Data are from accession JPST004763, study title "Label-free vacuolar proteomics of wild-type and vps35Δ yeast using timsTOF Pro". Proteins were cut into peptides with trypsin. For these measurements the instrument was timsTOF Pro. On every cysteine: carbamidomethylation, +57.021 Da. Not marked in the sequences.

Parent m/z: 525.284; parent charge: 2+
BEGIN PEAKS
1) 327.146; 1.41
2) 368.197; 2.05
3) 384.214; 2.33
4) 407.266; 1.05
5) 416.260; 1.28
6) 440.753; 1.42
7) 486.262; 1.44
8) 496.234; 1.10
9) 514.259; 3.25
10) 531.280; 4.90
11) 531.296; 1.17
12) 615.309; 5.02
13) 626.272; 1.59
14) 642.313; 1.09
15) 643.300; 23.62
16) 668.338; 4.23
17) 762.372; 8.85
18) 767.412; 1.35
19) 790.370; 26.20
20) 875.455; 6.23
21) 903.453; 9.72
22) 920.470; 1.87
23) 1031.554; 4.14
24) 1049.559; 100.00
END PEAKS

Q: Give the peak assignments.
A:
407.266: y3+ +FLK
514.259: b4+
643.300: b5+ +E
790.370: b6+ +F
903.453: b7+ +L
626.272: b5-NH3+
486.262: a4+
615.309: a5+
762.372: a6+
875.455: a7+
1049.559: precursor+

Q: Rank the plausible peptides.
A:
1) VREEEFLK | 0.99